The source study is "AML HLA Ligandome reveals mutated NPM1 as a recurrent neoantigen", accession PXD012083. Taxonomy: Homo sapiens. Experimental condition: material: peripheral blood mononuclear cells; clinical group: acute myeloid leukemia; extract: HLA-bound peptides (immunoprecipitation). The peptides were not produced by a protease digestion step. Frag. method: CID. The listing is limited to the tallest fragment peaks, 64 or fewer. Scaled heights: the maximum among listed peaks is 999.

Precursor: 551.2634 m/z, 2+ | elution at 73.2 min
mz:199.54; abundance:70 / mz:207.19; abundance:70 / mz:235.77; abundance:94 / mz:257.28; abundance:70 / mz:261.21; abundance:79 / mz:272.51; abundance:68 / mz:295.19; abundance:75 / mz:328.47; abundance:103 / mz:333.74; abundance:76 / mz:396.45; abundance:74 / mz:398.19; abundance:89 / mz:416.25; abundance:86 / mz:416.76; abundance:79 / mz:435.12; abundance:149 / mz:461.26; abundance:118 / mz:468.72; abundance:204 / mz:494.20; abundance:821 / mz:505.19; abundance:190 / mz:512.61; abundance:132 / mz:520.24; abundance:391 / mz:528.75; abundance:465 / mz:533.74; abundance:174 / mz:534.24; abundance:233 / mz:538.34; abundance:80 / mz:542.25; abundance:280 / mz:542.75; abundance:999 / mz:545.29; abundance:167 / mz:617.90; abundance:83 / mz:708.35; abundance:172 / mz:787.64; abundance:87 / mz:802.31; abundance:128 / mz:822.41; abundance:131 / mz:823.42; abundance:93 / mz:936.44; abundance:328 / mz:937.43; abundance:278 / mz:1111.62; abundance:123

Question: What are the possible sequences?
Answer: KSLSEYNNF (high)

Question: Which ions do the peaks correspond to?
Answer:
416.25	b4
468.72	b8^2
542.25	prec-18^2
542.75	prec-17^2
545.29	b5
708.35	b6
822.41	b7
936.44	b8

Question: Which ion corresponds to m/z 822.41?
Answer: m/z 822.41 is due to b7, that is, the first 7 residues (KSLSEYN), charge 1+.

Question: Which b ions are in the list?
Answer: b4, b5, b6, b7 and b8.